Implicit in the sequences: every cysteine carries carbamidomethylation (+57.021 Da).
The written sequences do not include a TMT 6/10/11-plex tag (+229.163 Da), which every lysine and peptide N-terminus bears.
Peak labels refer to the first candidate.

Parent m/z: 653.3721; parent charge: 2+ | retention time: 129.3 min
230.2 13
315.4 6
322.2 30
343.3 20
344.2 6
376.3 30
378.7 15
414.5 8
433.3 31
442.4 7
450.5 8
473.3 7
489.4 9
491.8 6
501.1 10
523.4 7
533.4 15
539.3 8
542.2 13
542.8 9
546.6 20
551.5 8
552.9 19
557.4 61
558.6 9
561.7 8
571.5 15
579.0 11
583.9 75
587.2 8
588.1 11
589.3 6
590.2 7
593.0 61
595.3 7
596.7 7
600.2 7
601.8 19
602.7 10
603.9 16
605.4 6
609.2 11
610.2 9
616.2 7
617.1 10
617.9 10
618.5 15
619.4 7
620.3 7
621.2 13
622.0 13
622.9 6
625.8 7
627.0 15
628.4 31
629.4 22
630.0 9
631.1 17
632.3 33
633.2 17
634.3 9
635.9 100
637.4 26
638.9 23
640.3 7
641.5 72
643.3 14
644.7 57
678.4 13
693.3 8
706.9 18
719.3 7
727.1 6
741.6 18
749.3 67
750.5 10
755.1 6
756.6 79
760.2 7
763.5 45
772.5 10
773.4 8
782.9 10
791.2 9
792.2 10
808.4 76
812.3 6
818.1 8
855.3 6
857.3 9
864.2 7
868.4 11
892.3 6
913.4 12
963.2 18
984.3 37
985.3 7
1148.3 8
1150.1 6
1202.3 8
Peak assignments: y2 322.2 | y5 678.4 | y6 749.3 | b1 343.3 | b2 442.4 | b3 557.4 | b4 628.4 | b5 741.6 | b3-H2O 539.3 | a1 315.4 | prec-H2O++ 644.7 | y6 M+1 750.5
Best match: IVDALNEFR - 99%
Modifications: only the fixed ones
Formula: C56[13C]4H97N14[15N]O17
Calculated monoisotopic mass: 1304.7291 Da
Error: +0.4 ppm
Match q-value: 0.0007
From protein: Folliculin-interacting protein 1 (FNIP1, Q8TF40)
Residues: 393-401
Taxon: Homo sapiens

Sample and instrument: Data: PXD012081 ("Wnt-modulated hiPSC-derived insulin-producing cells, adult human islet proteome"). The material is from Homo sapiens. Sample conditions: run type: fraction series; material: hiPSC-derived pancreatic endocrine cells and adult pancreatic islets (mixed in TMT pool); extract: basic pH reversed-phase peptide fraction. Protease used: trypsin. Spectra from Orbitrap Fusion, fragmentation method CID. The fragment scans are low resolution (about ±0.5 m/z).